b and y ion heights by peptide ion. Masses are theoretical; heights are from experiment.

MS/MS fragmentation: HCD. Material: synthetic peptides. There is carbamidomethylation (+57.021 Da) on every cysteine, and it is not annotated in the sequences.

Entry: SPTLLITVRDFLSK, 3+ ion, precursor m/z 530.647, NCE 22
147.113	46	y1
185.092	226	b2
234.145	30	y2
286.140	56	b3
399.224	62	b4
483.274	39	y8++
494.297	36	y4
539.816	195	y9++
596.358	593	y10++
652.900	369	y11++
703.424	999	y12++
751.951	62	y13++

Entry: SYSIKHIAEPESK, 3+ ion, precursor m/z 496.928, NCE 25
147.113	31	y1
230.624	16	y4++
234.145	203	y2
251.103	158	b2
338.135	30	b3
358.690	25	b6++
363.187	5	y3
387.206	35	y7++
415.232	51	b7++
450.751	38	b8++
451.219	8	b4
455.735	56	y8++
460.240	156	y4
515.272	68	b9++
519.783	85	y9++
563.798	24	b10++
576.325	59	y10++
579.314	11	b5
589.283	65	y5
619.841	999	y11++
628.320	140	b11++
660.320	191	y6
671.836	17	b12++
701.372	54	y12++
716.373	48	b6
773.404	50	y7
829.457	9	b7
900.494	7	b8
910.463	55	y8
1029.536	23	b9
1038.558	8	y9

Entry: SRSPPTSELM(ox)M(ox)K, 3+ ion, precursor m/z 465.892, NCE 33
147.113	183	y1
166.090	21	b3++
214.616	285	b4++
244.140	180	b2
263.143	138	b5++
277.637	71	y4++
294.148	278	y2
313.666	161	b6++
331.172	999	b3
357.182	28	b7++
385.675	34	y6++
421.704	14	b8++
428.225	231	b4
436.199	18	y7++
441.184	375	y3
554.268	507	y4
626.326	239	b6
683.310	210	y5
713.358	127	b7
770.342	317	y6
842.400	131	b8
871.390	72	y7
968.443	14	y8

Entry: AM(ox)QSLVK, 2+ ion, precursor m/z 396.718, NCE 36
147.113	999	y1
219.080	205	b2
246.181	435	y2
347.138	47	b3
359.265	98	y3
446.297	179	y4
574.356	103	y5